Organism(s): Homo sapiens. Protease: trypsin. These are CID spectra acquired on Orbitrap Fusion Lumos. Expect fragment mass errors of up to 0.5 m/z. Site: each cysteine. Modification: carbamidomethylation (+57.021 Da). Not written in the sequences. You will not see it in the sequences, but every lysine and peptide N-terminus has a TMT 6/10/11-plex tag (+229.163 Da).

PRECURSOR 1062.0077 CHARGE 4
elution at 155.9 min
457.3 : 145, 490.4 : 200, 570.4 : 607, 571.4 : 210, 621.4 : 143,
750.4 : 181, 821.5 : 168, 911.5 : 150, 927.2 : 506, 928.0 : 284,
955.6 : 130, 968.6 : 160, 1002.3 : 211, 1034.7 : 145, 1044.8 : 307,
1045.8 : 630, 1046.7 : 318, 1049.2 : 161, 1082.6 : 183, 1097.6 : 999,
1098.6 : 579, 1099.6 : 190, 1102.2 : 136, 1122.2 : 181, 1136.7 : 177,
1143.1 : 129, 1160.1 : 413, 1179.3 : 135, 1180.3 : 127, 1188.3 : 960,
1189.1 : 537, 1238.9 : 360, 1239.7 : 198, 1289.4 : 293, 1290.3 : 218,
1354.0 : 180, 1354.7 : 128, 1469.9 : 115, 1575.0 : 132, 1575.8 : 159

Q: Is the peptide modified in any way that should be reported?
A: No, none.

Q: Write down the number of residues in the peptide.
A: 34 residues.

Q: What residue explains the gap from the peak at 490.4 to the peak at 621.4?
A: A difference of 131.0 is observed; it matches methionine (M), residue mass 131.0.

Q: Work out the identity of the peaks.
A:
* 490.4 = y2
* 621.4 = y3
* 750.4 = y4
* 821.5 = y5
* 1082.6 = y7
* 1002.3 = y15^2
* 1045.8 = y16^2
* 1102.2 = y17^2
* 1188.3 = y19^2
* 1238.9 = y20^2
* 1289.4 = y21^2
* 1354.0 = y22^2
* 1575.0 = y26^2
* 457.3 = b2
* 570.4 = b3
* 911.5 = b6
* 1097.6 = b8
* 1122.2 = b19^2
* 968.6 = b7 or y6
* 1179.3 = y19-H2O^2 or b20^2
* 571.4 = b3 13C
* 1098.6 = b8 13C

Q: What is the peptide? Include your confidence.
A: NILPDEGEPTDEETTGDISDSMDFVLLNFAEMNK
Confidence: confident

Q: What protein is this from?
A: Vacuolar protein sorting-associated protein 35 (VPS35, Q96QK1), residues 159 to 192.

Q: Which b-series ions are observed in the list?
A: b2, b3, b6, b8 and b19.